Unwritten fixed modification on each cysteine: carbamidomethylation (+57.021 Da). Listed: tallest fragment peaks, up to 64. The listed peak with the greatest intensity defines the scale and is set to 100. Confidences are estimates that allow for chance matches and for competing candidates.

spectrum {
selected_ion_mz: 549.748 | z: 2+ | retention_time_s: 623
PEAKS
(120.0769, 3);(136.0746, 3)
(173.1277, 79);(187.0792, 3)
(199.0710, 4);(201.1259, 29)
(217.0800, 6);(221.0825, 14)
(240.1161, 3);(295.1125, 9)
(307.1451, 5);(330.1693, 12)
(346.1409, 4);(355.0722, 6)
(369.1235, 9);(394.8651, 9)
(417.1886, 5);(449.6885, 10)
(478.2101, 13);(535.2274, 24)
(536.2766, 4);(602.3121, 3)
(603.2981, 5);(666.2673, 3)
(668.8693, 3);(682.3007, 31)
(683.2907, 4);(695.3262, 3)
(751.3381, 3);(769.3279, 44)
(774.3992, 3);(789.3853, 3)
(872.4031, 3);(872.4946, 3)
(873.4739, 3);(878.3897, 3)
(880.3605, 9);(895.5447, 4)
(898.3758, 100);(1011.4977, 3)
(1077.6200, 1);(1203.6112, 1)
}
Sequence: SIESFGGNCK (confidence 99%)
Mods: only the fixed ones
Formula: C45H71N13O17S
Bond coverage: 6 of 9
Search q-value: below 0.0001
Residues the ladder does not order: S1-I2, G7-N8, C9-K10
Peaks accounted for: 173.1277 a2, 201.1259 b2, 307.1451 y2, 330.1693 b3, 449.6885 y8^2, 478.2101 y4, 535.2274 y5, 682.3007 y6, 769.3279 y7, 880.3605 y8-H2O, 898.3758 y8

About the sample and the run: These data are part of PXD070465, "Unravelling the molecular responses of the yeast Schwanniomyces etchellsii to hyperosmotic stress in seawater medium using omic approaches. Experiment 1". Experimental condition: organism: Schwanniomyces etchellsii; strain: CECT 11406; material: yeast cells. The proteins were cleaved with trypsin. The instrument used was TripleTOF 6600+.